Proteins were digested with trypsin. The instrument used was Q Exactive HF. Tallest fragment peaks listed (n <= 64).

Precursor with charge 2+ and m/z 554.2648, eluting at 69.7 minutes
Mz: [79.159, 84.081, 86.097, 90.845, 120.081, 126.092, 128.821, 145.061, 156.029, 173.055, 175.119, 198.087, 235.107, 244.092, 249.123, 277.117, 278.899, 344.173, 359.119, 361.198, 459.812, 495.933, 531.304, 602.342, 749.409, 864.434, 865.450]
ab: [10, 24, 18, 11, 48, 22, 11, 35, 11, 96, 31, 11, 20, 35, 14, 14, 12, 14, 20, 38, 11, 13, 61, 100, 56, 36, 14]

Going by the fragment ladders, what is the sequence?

Precursor record: m/z 554.2648 | charge 2+ | neutral mass 1106.515 Da.

The y series is read from the C-terminus and starts from water plus a proton (19.018):
y1 175.119: +156.101 = R
y2 361.198: +186.079 = W
y(n) 531.304: +170.106 = maybe A + V, or G + L/I; order not shown
y(n) 602.342: +71.038 = A
y(n) 749.409: +147.067 = F
y(n) 864.434: +115.025 = D
What is left from the last y ion to MH+: 243.09 = maybe D + Q, or E + N, or G + W; order not shown

The b series is read from the N-terminus and starts from a proton (1.007):
b2 173.055: +172.048 = maybe D + G; order not shown
b3 244.092: +71.037 = A
b4 359.119: +115.027 = D

These steps get as far as <172.048>ADFA<170.106>WR, leaving the gaps open.

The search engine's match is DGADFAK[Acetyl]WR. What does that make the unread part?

172.048 Da is DG, whose residues add up to 172.048.
170.106 Da is K[Acetyl], whose residues add up to 170.106.
Calculated mass 1106.515 Da; observed 1106.515 Da.

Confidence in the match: 99%
Assigned peaks: 602.34 [y4] | 173.06 [b2] | 531.30 [y3] | 749.41 [y5] | 120.08 [Imm-F] | 361.20 [y2] | 864.43 [y6] | 244.09 [b3] | 145.06 [a2] | 175.12 [y1] | 126.09 [Imm-K(ac)-NH3] | 359.12 [b4] | 344.17 [y2-NH3]